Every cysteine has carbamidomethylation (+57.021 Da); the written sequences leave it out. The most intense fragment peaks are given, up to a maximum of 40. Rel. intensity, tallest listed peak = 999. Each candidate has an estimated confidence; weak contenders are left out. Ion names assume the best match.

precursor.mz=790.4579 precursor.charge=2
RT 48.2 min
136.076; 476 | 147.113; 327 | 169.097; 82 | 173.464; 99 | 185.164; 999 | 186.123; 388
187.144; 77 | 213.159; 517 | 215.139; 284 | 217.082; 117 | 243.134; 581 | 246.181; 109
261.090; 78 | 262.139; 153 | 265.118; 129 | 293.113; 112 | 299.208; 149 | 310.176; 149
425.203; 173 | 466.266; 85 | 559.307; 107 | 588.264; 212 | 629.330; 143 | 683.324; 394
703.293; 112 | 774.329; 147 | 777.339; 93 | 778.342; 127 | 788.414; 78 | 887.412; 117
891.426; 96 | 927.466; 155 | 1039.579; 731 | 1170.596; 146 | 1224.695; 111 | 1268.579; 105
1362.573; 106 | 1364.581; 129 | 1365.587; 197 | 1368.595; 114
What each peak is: 147.113 is y1 | 246.181 is y2 | 466.266 is y4 | 629.330 is y5 | 1039.579 is y9 | 1224.695 is y11 | 243.134 is b2 | 215.139 is a2 | 299.208 is int IGK | 136.076 is Y immonium
Hits:
1) LEIGKPTLVYGYVK (confidence 0.99)
Modified residues: none
Chemical formula: C76H122N16O20
Calculated monoisotopic mass: 1578.9021 Da
Matched intensity: 35%
Backbone bonds with an ion: 7 of 13
Stretches of unproven order: L1-E2, G4-K5, P6-V9, G11-Y12

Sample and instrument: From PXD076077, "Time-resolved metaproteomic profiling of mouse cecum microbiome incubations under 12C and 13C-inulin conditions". Enzyme used for proteolysis: trypsin. For these measurements the instrument was Orbitrap Fusion and fragmentation was done by HCD.